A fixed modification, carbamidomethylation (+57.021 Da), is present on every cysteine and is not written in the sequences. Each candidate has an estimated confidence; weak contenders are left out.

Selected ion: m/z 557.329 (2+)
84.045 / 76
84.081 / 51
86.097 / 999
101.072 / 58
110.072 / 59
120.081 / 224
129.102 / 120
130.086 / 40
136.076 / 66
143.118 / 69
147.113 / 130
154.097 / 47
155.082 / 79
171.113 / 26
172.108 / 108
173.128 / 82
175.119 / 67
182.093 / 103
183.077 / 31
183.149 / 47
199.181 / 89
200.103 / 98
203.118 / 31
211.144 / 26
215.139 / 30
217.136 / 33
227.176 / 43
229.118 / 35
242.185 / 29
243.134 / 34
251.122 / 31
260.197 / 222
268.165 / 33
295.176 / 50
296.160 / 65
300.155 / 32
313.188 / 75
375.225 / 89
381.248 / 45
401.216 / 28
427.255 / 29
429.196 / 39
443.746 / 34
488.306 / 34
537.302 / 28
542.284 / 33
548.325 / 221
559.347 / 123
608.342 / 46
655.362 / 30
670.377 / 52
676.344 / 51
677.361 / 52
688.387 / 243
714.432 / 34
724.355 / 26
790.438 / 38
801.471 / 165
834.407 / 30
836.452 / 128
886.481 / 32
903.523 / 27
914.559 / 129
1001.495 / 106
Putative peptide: QALIEAIDLK, 99%
Modifications: none; Elemental formula: C50H88N12O16; Backbone bonds with an ion: 8 of 9; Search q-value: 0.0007; Neutral mass: 1112.643 Da; Residues the ladder does not order: Q1-A2
Interpreted peaks:
84.045 / 76 [imm E-H2O]
84.081 / 51 [imm K-NH3]
86.097 / 999 [imm L/I]
101.072 / 58 [a(1)]
110.072 / 59 [unassigned]
120.081 / 224 [unassigned]
129.102 / 120 [y(1)-H2O]
130.086 / 40 [y(1)-NH3]
136.076 / 66 [unassigned]
143.118 / 69 [unassigned]
147.113 / 130 [y(1)]
154.097 / 47 [unassigned]
155.082 / 79 [unassigned]
171.113 / 26 [unassigned]
172.108 / 108 [a(2)]
173.128 / 82 [unassigned]
175.119 / 67 [unassigned]
182.093 / 103 [b(2)-H2O]
183.077 / 31 [b(2)-NH3]
183.149 / 47 [unassigned]
199.181 / 89 [internal-LI-CO]
200.103 / 98 [b(2)]
203.118 / 31 [unassigned]
211.144 / 26 [unassigned]
215.139 / 30 [internal-IE-CO]
217.136 / 33 [unassigned]
227.176 / 43 [internal-LI]
229.118 / 35 [internal-ID]
242.185 / 29 [y(2)-H2O]
243.134 / 34 [internal-IE]
251.122 / 31 [unassigned]
260.197 / 222 [y(2)]
268.165 / 33 [unassigned]
295.176 / 50 [b(3)-H2O]
296.160 / 65 [b(3)-NH3]
300.155 / 32 [internal-AID]
313.188 / 75 [b(3)]
375.225 / 89 [y(3)]
381.248 / 45 [unassigned]
401.216 / 28 [unassigned]
427.255 / 29 [internal-ALIE]
429.196 / 39 [internal-EAID]
443.746 / 34 [unassigned]
488.306 / 34 [y(4)]
537.302 / 28 [b(5)-H2O]
542.284 / 33 [unassigned]
548.325 / 221 [precursor-H2O(2+)]
559.347 / 123 [y(5)]
608.342 / 46 [b(6)-H2O]
655.362 / 30 [unassigned]
670.377 / 52 [y(6)-H2O]
676.344 / 51 [unassigned]
677.361 / 52 [unassigned]
688.387 / 243 [y(6)]
714.432 / 34 [unassigned]
724.355 / 26 [unassigned]
790.438 / 38 [unassigned]
801.471 / 165 [y(7)]
834.407 / 30 [unassigned]
836.452 / 128 [b(8)-H2O]
886.481 / 32 [unassigned]
903.523 / 27 [unassigned]
914.559 / 129 [y(8)]
1001.495 / 106 [unassigned]

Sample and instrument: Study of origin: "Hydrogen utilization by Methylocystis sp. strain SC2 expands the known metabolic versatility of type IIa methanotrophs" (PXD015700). The sample derives from Methylocystis hydrogenophila. Conditions of this sample: strain: SC2; material: cells. Proteolytic enzyme: trypsin. MS instrument: Q Exactive.